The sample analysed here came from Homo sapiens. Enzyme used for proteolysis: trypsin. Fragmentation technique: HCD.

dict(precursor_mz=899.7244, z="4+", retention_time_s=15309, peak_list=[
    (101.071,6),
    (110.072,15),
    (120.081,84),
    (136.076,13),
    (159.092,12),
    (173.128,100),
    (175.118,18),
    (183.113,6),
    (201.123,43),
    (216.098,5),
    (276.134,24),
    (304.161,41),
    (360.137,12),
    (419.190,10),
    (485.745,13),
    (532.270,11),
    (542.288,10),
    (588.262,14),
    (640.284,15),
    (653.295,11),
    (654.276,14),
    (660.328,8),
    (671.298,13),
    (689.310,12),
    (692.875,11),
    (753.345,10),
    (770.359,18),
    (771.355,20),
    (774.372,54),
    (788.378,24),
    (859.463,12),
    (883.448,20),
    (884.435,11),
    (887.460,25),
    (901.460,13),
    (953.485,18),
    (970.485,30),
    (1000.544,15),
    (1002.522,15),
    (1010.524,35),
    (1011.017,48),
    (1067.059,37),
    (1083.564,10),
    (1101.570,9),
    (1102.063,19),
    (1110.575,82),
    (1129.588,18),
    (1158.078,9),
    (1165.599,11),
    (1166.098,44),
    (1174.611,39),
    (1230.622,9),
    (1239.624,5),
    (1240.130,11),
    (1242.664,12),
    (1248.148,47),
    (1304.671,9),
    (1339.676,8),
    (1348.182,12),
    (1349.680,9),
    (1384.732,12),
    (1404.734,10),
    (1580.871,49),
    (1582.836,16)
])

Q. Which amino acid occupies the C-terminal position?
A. R = arginine.

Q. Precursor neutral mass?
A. Taking the proton mass 1.00728 off the m/z and then multiplying by 4 gives 3594.868 Da.

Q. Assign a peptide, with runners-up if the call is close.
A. SITNDSAVLSLFQSINGMHPQLLELLNQLDER
Confidence: fairly high

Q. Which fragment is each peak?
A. 101.071 Q immonium, 110.072 H immonium, 120.081 F immonium, 173.128 a2, 175.118 y1, 183.113 b2-H2O, 201.123 b2, 216.098 int(TN), 276.134 int(FQ), 304.161 y2, 419.190 y3, 532.270 y4, 660.328 y5, 671.298 b7-H2O, 689.310 b7, 770.359 b8-H2O, 771.355 b8-NH3, 774.372 y6, 788.378 b8, 859.463 y14++, 883.448 b9-H2O, 884.435 b9-NH3, 887.460 y7, 901.460 b9, 953.485 y16++, 970.485 b10-H2O, 1000.544 y8, 1010.524 y17++, 1011.017 y17++ M+1, 1067.059 y18++, 1083.564 b11-H2O, 1101.570 b11, 1102.063 y19-NH3++, 1110.575 y19++, 1129.588 y9, 1165.599 y20-H2O++, 1166.098 y20-NH3++, 1174.611 y20++, 1230.622 b12-H2O, 1239.624 y21-NH3++, 1240.130 y21-NH3++ M+1, 1242.664 y10, 1248.148 y21++, 1304.671 y22++, 1339.676 y23-NH3++, 1348.182 y23++, 1404.734 y24++, 1580.871 y13

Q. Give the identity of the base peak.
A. At m/z 173.128: a2, corresponding to the first 2 residues (SI), charge 1+, minus CO.

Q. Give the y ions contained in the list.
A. y1, y2, y3, y4, y5, y6, y7, y8, y9, y10, y13, y14, y16, y17, y18, y19, y20, y21, y22, y23 and y24.

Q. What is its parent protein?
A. Hepatocyte growth factor-regulated tyrosine kinase substrate (HGS, O14964), residues 432 to 463.

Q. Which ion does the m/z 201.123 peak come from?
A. mz=201.123; ion=b2; description=the first 2 residues (SI), charge 1+